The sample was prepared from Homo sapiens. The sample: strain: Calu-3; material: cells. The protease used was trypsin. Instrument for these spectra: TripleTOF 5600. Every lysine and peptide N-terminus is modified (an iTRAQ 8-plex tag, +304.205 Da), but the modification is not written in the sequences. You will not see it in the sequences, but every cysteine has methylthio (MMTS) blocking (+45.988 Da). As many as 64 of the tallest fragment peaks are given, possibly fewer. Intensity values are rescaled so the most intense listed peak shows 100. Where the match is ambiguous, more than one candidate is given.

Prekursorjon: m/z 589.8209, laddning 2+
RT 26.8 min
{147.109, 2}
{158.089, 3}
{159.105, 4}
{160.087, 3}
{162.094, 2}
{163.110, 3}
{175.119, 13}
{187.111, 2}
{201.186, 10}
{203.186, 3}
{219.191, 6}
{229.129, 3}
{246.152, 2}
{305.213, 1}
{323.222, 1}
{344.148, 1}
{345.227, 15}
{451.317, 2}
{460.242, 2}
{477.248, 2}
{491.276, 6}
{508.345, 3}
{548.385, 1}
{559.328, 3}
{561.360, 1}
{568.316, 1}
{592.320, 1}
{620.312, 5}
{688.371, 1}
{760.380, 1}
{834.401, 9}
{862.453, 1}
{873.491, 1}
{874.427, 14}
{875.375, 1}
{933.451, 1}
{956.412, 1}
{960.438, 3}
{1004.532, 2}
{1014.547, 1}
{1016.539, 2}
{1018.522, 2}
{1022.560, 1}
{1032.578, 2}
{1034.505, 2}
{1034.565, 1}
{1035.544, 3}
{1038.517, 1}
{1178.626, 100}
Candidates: {"GEEVDVAR": "99%"}
Molecular formula: C42[13C]7H83N14[15N]O18; Explained intensity: 65%; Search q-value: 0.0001; Source protein: N(G),N(G)-dimethylarginine dimethylaminohydrolase 1 (DDAH1, O94760); Protein's organism: Homo sapiens
Peak annotations: [(175.119, "y1"), (246.152, "y2"), (345.227, "y3"), (460.242, "y4"), (559.328, "y5"), (688.371, "y6"), (491.276, "b2"), (620.312, "b3"), (834.401, "b5"), (1004.532, "b7"), (229.129, "y2-NH3"), (592.320, "a3"), (1178.626, "parent"), (344.148, "int EVD"), (305.213, "intact tag")]